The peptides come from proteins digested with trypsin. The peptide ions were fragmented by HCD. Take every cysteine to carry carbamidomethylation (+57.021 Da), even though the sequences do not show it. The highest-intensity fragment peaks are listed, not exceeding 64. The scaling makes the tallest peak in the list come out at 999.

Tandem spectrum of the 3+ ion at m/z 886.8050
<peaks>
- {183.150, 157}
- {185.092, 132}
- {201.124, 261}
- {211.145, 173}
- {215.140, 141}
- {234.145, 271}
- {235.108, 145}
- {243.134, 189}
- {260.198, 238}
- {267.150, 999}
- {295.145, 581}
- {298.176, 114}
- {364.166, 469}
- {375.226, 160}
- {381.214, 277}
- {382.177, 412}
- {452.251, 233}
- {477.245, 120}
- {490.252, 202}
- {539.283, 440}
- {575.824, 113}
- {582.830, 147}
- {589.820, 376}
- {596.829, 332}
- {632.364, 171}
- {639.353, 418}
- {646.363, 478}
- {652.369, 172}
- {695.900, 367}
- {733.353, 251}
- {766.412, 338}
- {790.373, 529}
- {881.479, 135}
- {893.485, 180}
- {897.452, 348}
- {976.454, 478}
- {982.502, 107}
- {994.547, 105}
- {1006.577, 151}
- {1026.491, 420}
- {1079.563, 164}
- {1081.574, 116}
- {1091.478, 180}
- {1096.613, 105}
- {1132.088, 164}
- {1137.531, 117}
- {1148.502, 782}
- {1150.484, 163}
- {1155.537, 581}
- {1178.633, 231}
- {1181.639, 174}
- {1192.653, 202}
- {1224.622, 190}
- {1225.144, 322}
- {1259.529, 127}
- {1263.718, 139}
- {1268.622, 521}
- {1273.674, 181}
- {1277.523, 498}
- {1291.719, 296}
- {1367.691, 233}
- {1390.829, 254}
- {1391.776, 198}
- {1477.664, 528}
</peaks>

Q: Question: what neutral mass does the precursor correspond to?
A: The expression (m/z − 1.00728) × 3 evaluates to 2657.393 Da.

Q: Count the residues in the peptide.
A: Residue count: 23.

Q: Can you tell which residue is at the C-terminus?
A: It is lysine (K).

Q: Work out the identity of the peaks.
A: 234.145 [y2], 381.214 [y3], 452.251 [y4], 539.283 [y5], 652.369 [y6], 766.412 [y7], 897.452 [y8], 1026.491 [y9], 1155.537 [y10], 1268.622 [y11], 1367.691 [y12], 211.145 [b2], 298.176 [b3], 1006.577 [b9], 1192.653 [b10], 596.829 [b10 2+], 1291.719 [b11], 646.363 [b11 2+], 695.900 [b12 2+], 881.479 [b15 2+], 1137.531 [y10-H2O], 183.150 [a2], 1263.718 [a11]

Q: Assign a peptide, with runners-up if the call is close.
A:
1) LPSVQVRPEWVVLEEMNLSAFSK, probability 99%
Probably mixed in: FFSLEGDWGGWDDLK, 2+, precursor 886.40. Ions: 260.198 [y2], 295.145 [b2], 375.226 [y3], 382.177 [b3], 490.252 [y4], 733.353 [y6], 790.373 [y7], 976.454 [y8], 1091.478 [y9], 1148.502 [y10], 1477.664 [y13]